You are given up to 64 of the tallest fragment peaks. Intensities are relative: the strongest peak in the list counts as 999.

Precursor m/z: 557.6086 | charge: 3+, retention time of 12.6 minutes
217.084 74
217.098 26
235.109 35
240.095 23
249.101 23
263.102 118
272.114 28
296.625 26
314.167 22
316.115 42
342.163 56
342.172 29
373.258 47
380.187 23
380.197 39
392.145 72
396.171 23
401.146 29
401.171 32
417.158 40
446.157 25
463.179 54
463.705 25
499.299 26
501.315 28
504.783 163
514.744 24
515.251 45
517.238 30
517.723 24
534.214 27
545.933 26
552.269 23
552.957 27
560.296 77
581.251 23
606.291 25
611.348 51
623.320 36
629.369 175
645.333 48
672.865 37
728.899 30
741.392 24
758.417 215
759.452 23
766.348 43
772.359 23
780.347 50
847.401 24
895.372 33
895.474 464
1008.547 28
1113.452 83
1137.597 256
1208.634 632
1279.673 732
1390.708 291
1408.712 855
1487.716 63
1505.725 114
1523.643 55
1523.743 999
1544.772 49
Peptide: FDEAAELHEQQVVR - confident, 99%
PTMs: none; Formula: C72H111N21O25; Precursor mass error: -1.2 ppm; Backbone bonds with an ion: 11 of 13; Protein match: Uncharacterized protein (Amuc_0919, B2UQL6); Neutral mass: 1669.804 Da; Order taken from the database: V12-R14
Interpreted peaks:
- y3 +VVR, 373.258
- y4 +Q, 501.315
- y5 +Q, 629.369
- y6 +E, 758.417
- y7 +H, 895.474
- y8 +L, 1008.547
- y8^2, 504.783
- y9 +E, 1137.597
- y10 +A, 1208.634
- y11 +A, 1279.673
- y12 +E, 1408.712
- y13 +D, 1523.743
- b2 +FD, 263.102
- b3 +E, 392.145
- b4 +A, 463.179
- b5 +A, 534.214
- y6-17, 741.392
- y9-18^2, 560.296
- y12-18, 1390.708
- y13-18, 1505.725
- a2, 235.109
- int. DEA, 316.115

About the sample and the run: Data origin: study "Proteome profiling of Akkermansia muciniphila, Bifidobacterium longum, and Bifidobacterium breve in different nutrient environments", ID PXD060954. The origin of the sample is Akkermansia muciniphila ATCC BAA-835. Sample conditions: strain: ATCC BAA-835; treatment: monoculture; medium: BHI base medium; material: cell pellet; time: 24 h. Enzymatic digestion was performed using trypsin. Tandem mass spectra were obtained on timsTOF Pro.